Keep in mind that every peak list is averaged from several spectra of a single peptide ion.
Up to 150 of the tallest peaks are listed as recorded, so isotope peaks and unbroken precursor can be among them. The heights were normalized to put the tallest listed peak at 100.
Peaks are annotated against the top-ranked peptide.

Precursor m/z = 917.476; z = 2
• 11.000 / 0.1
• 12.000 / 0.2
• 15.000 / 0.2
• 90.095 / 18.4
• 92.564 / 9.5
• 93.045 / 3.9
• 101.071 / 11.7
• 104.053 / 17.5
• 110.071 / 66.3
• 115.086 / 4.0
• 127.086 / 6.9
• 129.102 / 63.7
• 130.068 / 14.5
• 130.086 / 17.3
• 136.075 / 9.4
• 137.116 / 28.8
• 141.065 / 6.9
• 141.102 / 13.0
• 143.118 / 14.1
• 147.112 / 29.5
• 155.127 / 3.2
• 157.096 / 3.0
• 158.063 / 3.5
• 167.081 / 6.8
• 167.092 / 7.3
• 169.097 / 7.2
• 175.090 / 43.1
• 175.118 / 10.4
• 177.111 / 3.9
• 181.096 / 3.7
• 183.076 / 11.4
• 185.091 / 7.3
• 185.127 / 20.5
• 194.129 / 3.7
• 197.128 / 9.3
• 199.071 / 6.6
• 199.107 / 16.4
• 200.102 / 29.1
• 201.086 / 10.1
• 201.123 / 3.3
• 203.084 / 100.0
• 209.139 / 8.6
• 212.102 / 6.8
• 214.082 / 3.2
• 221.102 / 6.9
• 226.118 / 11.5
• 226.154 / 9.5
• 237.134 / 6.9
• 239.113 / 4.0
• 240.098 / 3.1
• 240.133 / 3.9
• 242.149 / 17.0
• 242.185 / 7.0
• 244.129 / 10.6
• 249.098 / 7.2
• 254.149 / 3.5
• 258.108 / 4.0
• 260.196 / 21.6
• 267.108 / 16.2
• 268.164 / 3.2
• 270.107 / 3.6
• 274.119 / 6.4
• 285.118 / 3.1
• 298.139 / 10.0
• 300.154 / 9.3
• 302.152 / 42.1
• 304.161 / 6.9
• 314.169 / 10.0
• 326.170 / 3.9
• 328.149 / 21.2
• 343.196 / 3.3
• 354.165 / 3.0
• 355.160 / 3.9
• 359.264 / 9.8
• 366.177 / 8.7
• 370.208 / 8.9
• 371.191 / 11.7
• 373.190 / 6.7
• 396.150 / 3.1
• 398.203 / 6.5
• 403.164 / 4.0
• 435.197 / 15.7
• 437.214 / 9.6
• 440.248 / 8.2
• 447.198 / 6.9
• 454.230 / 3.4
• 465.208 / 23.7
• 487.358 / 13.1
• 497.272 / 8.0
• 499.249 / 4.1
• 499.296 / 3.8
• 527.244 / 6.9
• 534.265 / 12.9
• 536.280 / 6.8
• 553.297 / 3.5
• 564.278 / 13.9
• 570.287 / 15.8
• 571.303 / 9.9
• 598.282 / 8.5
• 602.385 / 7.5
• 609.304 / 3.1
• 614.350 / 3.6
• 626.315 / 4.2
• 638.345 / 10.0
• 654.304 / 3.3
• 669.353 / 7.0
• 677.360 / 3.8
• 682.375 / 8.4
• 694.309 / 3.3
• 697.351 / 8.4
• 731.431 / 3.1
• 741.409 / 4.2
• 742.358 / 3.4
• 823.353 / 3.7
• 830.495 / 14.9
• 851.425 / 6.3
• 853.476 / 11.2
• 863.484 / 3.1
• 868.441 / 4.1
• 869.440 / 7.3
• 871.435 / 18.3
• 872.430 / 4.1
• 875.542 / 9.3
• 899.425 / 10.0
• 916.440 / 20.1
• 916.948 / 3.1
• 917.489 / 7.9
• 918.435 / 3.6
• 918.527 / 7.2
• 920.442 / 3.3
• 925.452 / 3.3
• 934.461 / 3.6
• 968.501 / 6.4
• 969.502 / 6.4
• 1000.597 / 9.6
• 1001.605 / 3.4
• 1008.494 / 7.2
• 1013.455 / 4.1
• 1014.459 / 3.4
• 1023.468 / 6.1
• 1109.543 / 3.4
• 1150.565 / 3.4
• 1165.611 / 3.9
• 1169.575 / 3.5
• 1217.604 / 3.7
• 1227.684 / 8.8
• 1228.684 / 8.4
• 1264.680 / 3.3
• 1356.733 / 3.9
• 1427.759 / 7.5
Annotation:
104.053	M immonium
129.102	y1-H2O
130.086	y1-NH3
147.112	y1
175.090	a2
203.084	b2
242.149	internal-AVA
242.185	y2-H2O
260.196	y2
300.154	internal-VAE
302.152	b3
343.196	internal-DKV
359.264	y3
371.191	internal-AVAE
373.190	b4
487.358	y4
602.385	y5
731.431	y6
830.495	y7
1000.597	y9
1001.605	y9 M+1
Putative peptide: MAVAESGM[Carbamidomethyl]GIVEDKVIK
Confidence: moderate
Also possible: MAVAE[Carbamidomethyl]SGMGIVEDKVIK, very low
The fragments leave the site open.
From protein: Bifunctional aldehyde-alcohol dehydrogenase AdhE (adhE, P0A9Q7)

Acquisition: Sample source (organism): Escherichia coli. Precursors were fragmented using HCD.